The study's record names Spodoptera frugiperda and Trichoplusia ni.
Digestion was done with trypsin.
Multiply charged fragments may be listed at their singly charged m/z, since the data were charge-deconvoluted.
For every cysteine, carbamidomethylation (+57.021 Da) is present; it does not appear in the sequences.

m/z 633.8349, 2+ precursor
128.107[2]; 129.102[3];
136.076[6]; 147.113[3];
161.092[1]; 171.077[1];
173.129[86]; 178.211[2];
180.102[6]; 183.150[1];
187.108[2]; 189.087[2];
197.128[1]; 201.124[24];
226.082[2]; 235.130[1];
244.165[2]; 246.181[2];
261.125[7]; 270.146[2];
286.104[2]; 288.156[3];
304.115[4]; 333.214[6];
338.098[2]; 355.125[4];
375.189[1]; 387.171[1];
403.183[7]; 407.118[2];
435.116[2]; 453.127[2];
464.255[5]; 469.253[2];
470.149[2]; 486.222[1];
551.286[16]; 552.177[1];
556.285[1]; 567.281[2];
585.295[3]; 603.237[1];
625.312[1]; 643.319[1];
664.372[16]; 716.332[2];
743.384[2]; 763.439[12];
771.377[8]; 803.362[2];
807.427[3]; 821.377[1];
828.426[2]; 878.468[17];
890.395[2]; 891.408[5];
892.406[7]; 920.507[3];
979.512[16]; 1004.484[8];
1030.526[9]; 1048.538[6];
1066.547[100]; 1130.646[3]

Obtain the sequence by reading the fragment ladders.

The 2+ precursor at m/z 633.8349 corresponds to a neutral mass of 1265.655 Da.

Start at 19.018 (water plus a proton) and follow the y series from the C-terminus:
y1 147.113: +128.095 = K
y2 246.181: +99.068 = V
y3 333.214: +87.033 = S
y4 464.255: +131.041 = M
y5 551.286: +87.031 = S
y6 664.372: +113.086 = L/I
y7 763.439: +99.067 = V
y8 878.468: +115.029 = D
y9 979.512: +101.044 = T
y10 1066.547: +87.035 = S
Last y ion to whole peptide (MH+): 200.12 = maybe L/I + S, or T + V; order not shown

From a start of one proton (1.007), the b ions read from the N-terminal end:
b2 201.124: +200.117 = maybe L/I + S, or T + V; order not shown
b3 288.156: +87.032 = S

From these steps alone: {200.117}STDVLSMSVK. Mass does not tell L from I, so L stands for either.

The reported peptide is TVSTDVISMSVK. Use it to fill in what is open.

200.117: TV, 200.116 by calculation
Whole peptide: calculated 1265.654 Da, measured 1265.655.

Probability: 0.99
Labelled peaks: 147.113 y1, 246.181 y2, 333.214 y3, 464.255 y4, 551.286 y5, 664.372 y6, 763.439 y7, 878.468 y8, 979.512 y9, 1066.547 y10, 201.124 b2, 288.156 b3, 129.102 y1-H2O, 1048.538 y10-H2O, 270.146 b3-H2O, 486.222 b5-H2O, 585.295 b6-H2O, 173.129 a2, 161.092 internal-ST-CO, 171.077 internal-ST-H2O, 187.108 internal-VS, 189.087 internal-ST, 286.104 internal-STD-H2O, 304.115 internal-STD, 403.183 internal-VSTD